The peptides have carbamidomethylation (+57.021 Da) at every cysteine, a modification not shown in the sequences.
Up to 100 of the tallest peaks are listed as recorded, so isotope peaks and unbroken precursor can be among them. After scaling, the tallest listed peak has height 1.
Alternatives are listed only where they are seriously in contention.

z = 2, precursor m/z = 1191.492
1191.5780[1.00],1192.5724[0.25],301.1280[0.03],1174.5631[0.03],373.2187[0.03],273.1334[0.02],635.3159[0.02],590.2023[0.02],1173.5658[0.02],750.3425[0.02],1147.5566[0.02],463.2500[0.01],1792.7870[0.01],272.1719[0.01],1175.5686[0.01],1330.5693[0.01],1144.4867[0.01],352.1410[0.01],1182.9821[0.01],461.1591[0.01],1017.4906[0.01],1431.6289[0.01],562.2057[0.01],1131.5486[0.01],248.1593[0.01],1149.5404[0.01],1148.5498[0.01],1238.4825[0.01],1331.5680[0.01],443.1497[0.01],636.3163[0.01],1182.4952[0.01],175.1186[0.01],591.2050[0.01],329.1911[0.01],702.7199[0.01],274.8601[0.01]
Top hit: HYCEPYTTWCQETYSQTK
Match confidence: 0.90
Mods: only the fixed ones
Elemental formula: C104H144N26O35S2
Backbone bonds with an ion: 8 of 17
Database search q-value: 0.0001
Precursor neutral mass: 2380.969 Da
Ion assignments: 301.1280 [b2+] | 273.1334 [a2+] | 590.2023 [b4+] | 463.2500 [y4+] | 1792.7870 [y14+] | 1330.5693 [y10+] | 1144.4867 [y9+] | 1182.9821 [parent-NH3++] | 461.1591 [b3+] | 1431.6289 [y11+] | 562.2057 [a4+] | 248.1593 [y2+] | 1238.4825 [b9+] | 1331.5680 [y10+ isotope] | 443.1497 [b3-H2O+] | 1182.4952 [parent-H2O++] | 591.2050 [b4+ isotope]

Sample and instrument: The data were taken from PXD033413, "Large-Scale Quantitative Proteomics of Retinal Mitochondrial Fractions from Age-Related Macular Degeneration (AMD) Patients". Derived from Homo sapiens. Sample conditions: material: retinal pigment epithelium, organelle-enriched fraction; clinical group: no AMD (Minnesota Grading System stage 1). Proteolytic enzyme: trypsin. MS used: Orbitrap Fusion Lumos.